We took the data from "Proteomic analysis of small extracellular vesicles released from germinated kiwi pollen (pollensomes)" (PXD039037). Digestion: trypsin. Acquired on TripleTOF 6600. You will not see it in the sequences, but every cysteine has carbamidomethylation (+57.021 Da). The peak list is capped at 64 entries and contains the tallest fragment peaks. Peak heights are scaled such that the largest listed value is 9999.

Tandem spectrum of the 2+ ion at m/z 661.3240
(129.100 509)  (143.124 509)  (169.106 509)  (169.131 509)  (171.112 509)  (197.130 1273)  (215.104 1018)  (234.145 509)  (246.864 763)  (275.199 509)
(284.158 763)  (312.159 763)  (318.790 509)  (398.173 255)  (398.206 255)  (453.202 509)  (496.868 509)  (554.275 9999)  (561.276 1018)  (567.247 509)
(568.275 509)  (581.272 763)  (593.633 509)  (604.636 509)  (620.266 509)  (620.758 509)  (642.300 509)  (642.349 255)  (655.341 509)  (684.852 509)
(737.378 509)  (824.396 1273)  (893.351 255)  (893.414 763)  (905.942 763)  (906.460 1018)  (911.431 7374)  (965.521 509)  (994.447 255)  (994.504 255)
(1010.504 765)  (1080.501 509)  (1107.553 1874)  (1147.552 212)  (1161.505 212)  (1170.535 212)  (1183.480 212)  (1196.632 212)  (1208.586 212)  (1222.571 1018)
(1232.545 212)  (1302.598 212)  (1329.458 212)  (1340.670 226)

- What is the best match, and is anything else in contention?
  VDPVSSGVQYDR - very strong

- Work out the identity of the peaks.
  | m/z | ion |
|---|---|
| 197.13 | internal PV |
| 215.10 | b2 |
| 284.16 | a3 |
| 312.16 | b3 |
| 554.28 | y10(2+) |
| 581.27 | y4 |
| 824.40 | y7 |
| 893.41 | y8-H2O |
| 911.43 | y8 |
| 1010.50 | y9 |
| 1107.55 | y10 |
| 1147.55 | b11 |
| 1222.57 | y11 |

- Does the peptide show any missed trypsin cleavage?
  No, none.

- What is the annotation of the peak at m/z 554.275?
  m/z: 554.275 | Ion: y10(2+) | Description: the last 10 residues (PVSSGVQYDR), charge 2+

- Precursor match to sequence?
  The expected m/z is 661.3228, making the error +1.9 ppm.